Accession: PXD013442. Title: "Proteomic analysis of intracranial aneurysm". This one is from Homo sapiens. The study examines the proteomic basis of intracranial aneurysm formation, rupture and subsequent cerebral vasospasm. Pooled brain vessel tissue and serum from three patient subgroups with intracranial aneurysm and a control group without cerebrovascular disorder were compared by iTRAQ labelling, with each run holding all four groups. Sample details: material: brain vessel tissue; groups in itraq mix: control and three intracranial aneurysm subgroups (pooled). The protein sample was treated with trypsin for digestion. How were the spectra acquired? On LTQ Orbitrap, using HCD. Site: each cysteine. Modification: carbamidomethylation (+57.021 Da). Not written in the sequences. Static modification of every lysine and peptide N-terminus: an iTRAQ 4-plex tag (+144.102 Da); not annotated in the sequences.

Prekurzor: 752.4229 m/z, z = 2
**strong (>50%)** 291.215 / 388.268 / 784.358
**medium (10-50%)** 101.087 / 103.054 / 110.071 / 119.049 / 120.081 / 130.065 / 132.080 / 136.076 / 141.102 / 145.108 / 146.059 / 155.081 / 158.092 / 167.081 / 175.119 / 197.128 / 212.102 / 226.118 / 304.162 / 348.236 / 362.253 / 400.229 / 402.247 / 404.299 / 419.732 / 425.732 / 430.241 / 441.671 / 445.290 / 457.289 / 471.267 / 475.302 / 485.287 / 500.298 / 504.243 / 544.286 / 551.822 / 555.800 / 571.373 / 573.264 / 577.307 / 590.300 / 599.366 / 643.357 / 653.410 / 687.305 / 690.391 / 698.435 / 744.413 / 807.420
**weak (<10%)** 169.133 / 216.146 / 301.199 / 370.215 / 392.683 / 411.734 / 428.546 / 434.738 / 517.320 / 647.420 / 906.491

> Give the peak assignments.
F immonium (120.081); tag ion (145.108); b3 (500.298); y1 (175.119); b4 (599.366); y3 (400.229); b5 (698.435); y1-NH3 (158.092); a4 (571.373); y4 (471.267)

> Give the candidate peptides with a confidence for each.
IQNVVTSFAPQR, probability 99%